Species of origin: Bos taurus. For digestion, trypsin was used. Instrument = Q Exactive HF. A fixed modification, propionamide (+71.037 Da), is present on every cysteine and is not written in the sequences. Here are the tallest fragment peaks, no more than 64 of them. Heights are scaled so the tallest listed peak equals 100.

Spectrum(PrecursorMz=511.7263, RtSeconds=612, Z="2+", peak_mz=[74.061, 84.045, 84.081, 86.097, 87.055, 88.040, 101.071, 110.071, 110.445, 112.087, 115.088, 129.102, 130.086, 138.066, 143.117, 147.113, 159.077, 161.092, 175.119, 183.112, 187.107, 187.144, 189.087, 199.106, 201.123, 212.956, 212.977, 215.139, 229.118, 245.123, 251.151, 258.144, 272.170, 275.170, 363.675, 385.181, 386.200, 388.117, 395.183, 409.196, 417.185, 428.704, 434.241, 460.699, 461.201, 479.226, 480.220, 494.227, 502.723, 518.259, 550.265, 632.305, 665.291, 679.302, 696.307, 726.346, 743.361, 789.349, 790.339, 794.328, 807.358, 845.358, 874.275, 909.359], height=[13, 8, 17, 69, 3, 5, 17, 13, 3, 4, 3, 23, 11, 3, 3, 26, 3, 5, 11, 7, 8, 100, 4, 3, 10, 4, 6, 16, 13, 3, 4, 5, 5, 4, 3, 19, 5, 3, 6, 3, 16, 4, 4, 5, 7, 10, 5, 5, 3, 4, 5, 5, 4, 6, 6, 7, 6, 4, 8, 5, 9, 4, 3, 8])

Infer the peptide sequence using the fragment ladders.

The precursor's neutral mass is 1021.438 Da, given m/z 511.7263 and charge 2+.

Reading from the C-terminal end, the y series starts at water plus a proton (19.018):
y1 147.113: +128.095 = K
y2 275.170: +128.057 = Q
y4 518.259: +243.089 = a gap, perhaps D + Q, or E + N, or G + W
y5 665.291: +147.032 = M(+15.99)
y6 794.328: +129.037 = E
y7 909.359: +115.031 = D
Last y -> MH+ (whole peptide): 113.09 = L/I

What the steps support is LDEM[Oxidation]{243.089}QK; they leave the rest open. L stands for leucine or isoleucine, which have the same mass.

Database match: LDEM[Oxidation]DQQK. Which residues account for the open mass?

DQ accounts for the 243.089 gap (calc. 243.086).
The peptide's calculated mass is 1021.439 Da.

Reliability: 0.99
Ion assignments:
84.045	E-H2O immonium
84.081	K-NH3 immonium
86.097	L/I immonium
88.040	D immonium
101.071	Q immonium
129.102	y1-H2O
130.086	y1-NH3
147.113	y1
201.123	a2
229.118	b2
258.144	y2-NH3
275.170	y2
386.200	y3-NH3
502.723	prec-H2O²⁺
518.259	y4
665.291	y5
794.328	y6
845.358	y7-CH4SO
909.359	y7